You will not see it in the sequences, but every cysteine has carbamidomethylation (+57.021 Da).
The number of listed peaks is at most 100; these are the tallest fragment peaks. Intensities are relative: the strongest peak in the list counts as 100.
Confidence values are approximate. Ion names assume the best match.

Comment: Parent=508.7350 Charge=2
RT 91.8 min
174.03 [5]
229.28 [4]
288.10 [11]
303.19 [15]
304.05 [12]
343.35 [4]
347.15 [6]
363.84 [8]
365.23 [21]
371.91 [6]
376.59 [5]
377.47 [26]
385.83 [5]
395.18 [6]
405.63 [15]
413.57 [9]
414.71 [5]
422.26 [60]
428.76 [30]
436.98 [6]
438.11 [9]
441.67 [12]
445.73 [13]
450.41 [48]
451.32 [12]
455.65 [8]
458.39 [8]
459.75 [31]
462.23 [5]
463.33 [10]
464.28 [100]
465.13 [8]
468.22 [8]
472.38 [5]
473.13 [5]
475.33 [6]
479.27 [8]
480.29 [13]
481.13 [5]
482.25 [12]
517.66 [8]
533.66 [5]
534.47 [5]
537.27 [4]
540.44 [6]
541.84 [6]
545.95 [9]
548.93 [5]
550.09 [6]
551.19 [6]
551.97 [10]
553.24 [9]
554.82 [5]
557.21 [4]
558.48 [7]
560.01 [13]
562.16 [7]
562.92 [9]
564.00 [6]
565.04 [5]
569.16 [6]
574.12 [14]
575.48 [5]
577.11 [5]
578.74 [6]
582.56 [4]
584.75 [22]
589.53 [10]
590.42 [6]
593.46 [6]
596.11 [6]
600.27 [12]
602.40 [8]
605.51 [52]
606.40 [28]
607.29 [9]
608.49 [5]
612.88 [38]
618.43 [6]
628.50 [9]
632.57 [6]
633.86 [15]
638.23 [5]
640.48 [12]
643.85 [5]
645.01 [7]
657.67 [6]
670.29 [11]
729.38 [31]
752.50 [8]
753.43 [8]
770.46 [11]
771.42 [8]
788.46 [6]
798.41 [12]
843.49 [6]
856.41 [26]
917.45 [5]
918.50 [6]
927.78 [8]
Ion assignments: 174.03 b1; 288.10 b2; 347.15 y3; 365.23 y6 2+; 422.26 y7 2+; 428.76 b6 2+; 464.28 b7 2+; 670.29 b5; 729.38 y6; 843.49 y7; 856.41 b6
Best hit: [Acetyl]-MNPERWAA
Estimated probability: 99%
Mods: acetylation on the N-terminus | Theoretical neutral mass: 1015.4546 Da | Precursor mass error: +0.9 ppm | Explained intensity: 26% | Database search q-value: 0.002 | Taxon: Schizosaccharomyces pombe | Measured neutral mass: 1015.455 Da

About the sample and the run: The sample derives from Schizosaccharomyces pombe OY26. The study compares proteases alternative to trypsin (elastase, AspN, GluC, chymotrypsin, proteinase K), alone or in sequential digestion with trypsin, for protein identification and sequence coverage in fission yeast whole cell lysates. The runs deposited here are replicate digests of one lysate with AspN or GluC. The sample: strain: oy26; material: whole cell lysate; extract: in-gel digest with AspN. Digestion of the proteins employed Asp-N. The instrument in this experiment was LTQ Orbitrap Elite; ions were fragmented by CID. Fragment tolerance: 0.5 m/z.